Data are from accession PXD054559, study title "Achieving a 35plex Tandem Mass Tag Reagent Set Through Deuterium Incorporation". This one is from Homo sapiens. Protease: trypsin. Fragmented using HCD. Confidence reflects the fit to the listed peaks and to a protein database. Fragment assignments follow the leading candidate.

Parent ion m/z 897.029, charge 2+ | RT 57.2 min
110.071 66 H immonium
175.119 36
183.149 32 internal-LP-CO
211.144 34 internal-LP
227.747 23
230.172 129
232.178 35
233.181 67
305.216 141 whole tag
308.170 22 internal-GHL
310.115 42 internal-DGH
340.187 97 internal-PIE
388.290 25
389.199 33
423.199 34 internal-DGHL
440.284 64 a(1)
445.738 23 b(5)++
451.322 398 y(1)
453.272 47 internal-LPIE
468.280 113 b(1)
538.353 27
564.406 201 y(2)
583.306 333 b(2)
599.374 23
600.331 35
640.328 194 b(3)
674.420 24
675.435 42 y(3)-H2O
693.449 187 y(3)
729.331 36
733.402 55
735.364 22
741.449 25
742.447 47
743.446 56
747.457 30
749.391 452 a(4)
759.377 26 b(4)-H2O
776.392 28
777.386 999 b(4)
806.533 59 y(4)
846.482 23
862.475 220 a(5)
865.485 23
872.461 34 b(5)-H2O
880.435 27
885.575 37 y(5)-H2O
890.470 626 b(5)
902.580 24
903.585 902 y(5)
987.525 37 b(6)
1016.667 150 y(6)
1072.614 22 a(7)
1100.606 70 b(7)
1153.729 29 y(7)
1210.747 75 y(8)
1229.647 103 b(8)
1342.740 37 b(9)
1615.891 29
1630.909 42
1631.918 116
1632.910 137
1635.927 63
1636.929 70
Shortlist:
#1 [TMTpro]-YDGHLPIEIK[TMTpro] (confidence 99%)
PTMs: a TMTpro tag on the N-terminus and a TMTpro tag on K10 | Molecular formula: C71[13C]14H135N15[15N]4O22 | Share of listed intensity explained: 82%